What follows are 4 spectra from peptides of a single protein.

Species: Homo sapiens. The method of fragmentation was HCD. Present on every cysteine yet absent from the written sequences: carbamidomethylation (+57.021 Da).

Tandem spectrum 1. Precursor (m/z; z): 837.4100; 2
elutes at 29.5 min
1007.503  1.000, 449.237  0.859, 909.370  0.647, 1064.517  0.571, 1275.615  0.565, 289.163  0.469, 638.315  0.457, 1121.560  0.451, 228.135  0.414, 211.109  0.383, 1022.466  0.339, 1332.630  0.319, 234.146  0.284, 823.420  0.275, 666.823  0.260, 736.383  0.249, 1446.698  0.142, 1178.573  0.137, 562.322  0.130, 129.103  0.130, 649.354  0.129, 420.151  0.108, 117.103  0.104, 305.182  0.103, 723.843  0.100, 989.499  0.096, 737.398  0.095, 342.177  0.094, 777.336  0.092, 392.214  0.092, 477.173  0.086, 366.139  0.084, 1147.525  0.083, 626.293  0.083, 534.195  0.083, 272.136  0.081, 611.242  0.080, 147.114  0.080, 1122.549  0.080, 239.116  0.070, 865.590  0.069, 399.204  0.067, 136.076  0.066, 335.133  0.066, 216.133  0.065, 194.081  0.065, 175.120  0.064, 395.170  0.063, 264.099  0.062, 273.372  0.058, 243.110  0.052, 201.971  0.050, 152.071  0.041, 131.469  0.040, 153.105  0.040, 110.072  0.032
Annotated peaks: y1-H2O (129.10), y1 (147.11), b2-NH3 (211.11), y2-H2O (216.13), b2 (228.14), y2 (234.15), internal QN (243.11), y3 (305.18), b3 (342.18), y4 (392.21), b4 (399.20), y5 (449.24), y6 (562.32), y15++ (638.32), y7 (649.35), y16++ (666.82), y17++ (723.84), y8 (736.38), y9 (823.42), y11-H2O (989.50), y11 (1007.50), y12 (1064.52), y13 (1121.56), y14 (1178.57), y15 (1275.62), y16 (1332.63), y17 (1446.70)
Potential peptides: {"VQNGPGGGPSSSSIGSASK": "99%"}

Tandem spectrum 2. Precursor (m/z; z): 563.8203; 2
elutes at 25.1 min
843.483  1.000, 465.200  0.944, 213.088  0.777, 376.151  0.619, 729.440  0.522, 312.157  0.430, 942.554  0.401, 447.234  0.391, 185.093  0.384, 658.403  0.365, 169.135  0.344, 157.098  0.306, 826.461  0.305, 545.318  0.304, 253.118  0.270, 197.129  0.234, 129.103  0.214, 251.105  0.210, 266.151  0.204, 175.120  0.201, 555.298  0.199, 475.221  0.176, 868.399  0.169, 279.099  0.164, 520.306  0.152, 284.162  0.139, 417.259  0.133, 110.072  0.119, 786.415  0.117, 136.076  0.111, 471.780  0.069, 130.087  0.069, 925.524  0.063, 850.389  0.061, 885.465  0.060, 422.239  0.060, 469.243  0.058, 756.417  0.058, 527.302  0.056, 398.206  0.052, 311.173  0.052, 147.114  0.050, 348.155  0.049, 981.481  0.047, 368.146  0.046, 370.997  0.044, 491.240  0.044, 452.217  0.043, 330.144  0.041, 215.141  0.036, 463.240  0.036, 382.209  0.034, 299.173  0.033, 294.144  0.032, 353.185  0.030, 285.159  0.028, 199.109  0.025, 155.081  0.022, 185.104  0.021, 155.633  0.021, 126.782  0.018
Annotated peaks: a2 (157.10), internal PV-CO (169.14), y1 (175.12), b2 (185.09), internal PV (197.13), b3-H2O (266.15), b3 (284.16), internal VNA (285.16), internal NAL (299.17), internal PVN (311.17), internal PVNA (382.21), b4 (398.21), y3 (417.26), b5-NH3 (452.22), b5 (469.24), y8++ (471.78), y9++ (520.31), y4 (545.32), y5 (658.40), y6 (729.44), y7-NH3 (826.46), y7 (843.48), y8-NH3 (925.52), y8 (942.55)
Potential peptides: {"SPVNALQNKR": "99%"}

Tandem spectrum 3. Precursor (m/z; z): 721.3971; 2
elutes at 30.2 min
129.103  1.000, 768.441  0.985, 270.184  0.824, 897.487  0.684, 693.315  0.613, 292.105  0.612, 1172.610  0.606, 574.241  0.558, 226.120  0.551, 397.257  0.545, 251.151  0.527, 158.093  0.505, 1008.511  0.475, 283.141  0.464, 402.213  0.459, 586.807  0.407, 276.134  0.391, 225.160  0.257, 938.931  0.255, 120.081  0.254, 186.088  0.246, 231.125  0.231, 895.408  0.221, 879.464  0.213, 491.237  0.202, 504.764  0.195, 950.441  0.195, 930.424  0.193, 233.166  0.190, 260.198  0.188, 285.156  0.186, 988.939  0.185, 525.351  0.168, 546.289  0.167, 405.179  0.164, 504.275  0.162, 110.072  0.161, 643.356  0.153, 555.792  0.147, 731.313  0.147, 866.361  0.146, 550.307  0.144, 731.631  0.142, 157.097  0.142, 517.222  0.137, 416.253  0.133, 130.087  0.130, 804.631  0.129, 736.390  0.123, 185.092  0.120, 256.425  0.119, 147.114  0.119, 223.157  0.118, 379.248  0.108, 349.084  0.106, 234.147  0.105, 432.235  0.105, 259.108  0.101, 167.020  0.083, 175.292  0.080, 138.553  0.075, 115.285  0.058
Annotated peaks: immonium H (110.07), immonium F (120.08), a2 (129.10), y1-NH3 (130.09), y1 (147.11), b2 (157.10), internal HL-CO (223.16), internal HL (251.15), y2 (260.20), b3 (270.18), internal FQ (276.13), y3-H2O (379.25), y3 (397.26), internal FQE (405.18), y9-H2O++ (504.28), y9-NH3++ (504.76), y4 (525.35), y10++ (586.81), y11++ (643.36), y7 (768.44), y8-H2O (879.46), y8 (897.49), y9-NH3 (1008.51), y10 (1172.61)
Potential peptides: {"GVIFQEGGEKHLK": "99%"}

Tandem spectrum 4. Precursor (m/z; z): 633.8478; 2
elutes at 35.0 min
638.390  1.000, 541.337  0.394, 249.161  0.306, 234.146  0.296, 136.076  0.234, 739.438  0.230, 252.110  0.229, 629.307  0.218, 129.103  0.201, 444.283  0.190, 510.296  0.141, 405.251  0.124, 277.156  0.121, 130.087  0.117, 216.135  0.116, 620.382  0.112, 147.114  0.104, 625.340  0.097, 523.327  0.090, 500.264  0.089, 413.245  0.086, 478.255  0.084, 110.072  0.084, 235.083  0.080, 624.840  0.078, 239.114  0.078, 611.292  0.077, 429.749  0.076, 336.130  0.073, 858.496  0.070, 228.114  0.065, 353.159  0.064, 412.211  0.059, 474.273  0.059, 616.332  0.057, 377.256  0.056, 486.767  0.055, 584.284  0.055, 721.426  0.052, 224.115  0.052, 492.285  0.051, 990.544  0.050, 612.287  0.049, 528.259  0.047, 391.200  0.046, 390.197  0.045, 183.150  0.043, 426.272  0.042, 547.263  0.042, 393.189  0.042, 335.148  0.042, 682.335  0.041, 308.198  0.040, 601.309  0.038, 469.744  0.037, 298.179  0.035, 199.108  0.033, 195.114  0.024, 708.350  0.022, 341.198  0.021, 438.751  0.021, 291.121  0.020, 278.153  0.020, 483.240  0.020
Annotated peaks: immonium H (110.07), y1-H2O (129.10), y1-NH3 (130.09), immonium Y (136.08), y1 (147.11), internal PP (195.11), internal TP (199.11), y2-H2O (216.14), internal NH-CO (224.12), y2 (234.15), internal HT (239.11), a2 (249.16), internal NH (252.11), b2 (277.16), internal PLS (298.18), internal PPL (308.20), internal NHT-H2O (335.15), internal NHT (353.16), b3 (391.20), internal PPPL (405.25), b7++ (412.21), y4-H2O (426.27), y8-H2O++ (429.75), y8++ (438.75), y4 (444.28), y9-H2O++ (486.77), internal PPPLS (492.29), a4 (500.26), y5-H2O (523.33), b4 (528.26), y5 (541.34), a5 (601.31), b5-H2O (611.29), y6-H2O (620.38), p-H2O++ (624.84), p-NH3++ (625.34), b5 (629.31), y6 (638.39), b6-H2O (708.35), y7-H2O (721.43), y7 (739.44), y9 (990.54)
Potential peptides: {"YINHTPPPLSK": "99%"}

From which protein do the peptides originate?
THO complex subunit 2 (THOC2, Q8NI27).